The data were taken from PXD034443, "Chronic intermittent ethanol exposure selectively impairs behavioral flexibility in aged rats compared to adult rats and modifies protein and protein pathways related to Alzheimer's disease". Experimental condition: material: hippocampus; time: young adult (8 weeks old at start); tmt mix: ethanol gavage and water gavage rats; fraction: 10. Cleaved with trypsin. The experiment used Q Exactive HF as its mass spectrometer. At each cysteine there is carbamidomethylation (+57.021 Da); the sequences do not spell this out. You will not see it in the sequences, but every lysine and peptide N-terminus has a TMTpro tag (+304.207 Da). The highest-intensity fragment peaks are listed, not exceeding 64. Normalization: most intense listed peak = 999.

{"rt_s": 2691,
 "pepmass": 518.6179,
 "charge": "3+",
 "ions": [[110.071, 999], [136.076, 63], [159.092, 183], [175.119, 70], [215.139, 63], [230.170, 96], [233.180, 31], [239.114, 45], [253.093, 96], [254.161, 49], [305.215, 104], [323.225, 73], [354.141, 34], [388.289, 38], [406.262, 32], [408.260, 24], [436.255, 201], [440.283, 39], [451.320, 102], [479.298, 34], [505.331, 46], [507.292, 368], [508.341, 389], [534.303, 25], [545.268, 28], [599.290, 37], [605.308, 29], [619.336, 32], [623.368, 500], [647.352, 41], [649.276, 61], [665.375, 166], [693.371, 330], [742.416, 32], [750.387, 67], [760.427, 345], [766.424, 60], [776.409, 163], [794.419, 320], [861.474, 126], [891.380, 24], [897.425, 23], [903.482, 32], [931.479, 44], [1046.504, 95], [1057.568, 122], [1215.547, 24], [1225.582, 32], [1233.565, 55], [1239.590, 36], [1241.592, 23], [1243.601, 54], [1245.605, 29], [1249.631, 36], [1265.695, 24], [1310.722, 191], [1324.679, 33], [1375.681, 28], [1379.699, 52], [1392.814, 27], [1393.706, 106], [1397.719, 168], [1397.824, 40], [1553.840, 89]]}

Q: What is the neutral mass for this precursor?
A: The value is 1552.832 Da, the product of (m/z − 1.00728) and 3.

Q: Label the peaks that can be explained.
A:
451.320: y1 +K
508.341: y2 +G
623.368: y3 +D
760.427: y4 +H
861.474: y5 +T
436.255: b1 +M
507.292: b2 +A
693.371: b3 +W
794.419: b4 +T
931.479: b5 +H
1046.504: b6 +D
742.416: y4-H2O
776.409: b4-H2O
408.260: a1
479.298: a2
665.375: a3
766.424: a4
903.482: a5
1553.840: parent
239.114: internal TH
253.093: internal HD
354.141: internal THD
110.071: immonium H
159.092: immonium W
305.215: tag ion

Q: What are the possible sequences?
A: MAWTHDGK (near certain, 99%)

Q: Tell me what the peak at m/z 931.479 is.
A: The annotation at m/z 931.479 is b5, which stands for the first 5 residues (MAWTH), charge 1+.

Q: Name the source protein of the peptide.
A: Prolyl endopeptidase (Prep, O70196), residues 176 to 183.

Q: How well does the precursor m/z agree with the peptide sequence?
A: The calculated value is m/z 518.6179, and the resulting error is +0.1 ppm.

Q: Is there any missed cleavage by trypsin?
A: It has none.